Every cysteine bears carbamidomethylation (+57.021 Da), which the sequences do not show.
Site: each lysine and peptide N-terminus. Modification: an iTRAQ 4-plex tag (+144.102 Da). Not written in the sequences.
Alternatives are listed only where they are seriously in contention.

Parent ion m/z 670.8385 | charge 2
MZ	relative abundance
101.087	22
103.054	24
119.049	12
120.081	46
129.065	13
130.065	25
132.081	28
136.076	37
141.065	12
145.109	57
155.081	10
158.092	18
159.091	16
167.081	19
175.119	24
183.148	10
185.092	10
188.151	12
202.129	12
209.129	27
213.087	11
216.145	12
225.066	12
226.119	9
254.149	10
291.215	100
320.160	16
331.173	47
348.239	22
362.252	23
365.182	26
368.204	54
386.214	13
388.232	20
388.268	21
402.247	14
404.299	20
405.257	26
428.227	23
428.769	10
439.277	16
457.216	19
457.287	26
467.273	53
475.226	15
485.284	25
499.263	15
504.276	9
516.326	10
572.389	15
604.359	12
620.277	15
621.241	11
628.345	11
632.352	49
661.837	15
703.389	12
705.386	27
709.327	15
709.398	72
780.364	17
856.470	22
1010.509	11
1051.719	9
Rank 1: ADGSYAAWLSR
Reliability: 0.99
Molecular formula: C57[13C]3H89N16[15N]O18
Bonds covered: 7 of 10
Neutral mass: 1339.662 Da
Fragment assignments: immonium Y at 136.076, cleaved tag at 145.109, y1-NH3 at 158.092, immonium W at 159.091, y1 at 175.119, a1 at 188.151, b1 at 216.145, b2 at 331.173, b4-H2O at 457.216, b4 at 475.226, b5-H2O at 620.277, y5 at 632.352, p-H2O²⁺ at 661.837, y6 at 703.389, b6 at 709.327, b7 at 780.364, y9 at 1010.509

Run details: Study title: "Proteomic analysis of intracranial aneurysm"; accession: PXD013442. Biological source: Homo sapiens. The sample: material: brain vessel tissue; groups in itraq mix: control and three intracranial aneurysm subgroups (pooled). The digestion used trypsin. Peptides were fragmented with HCD and the spectra were recorded on LTQ Orbitrap.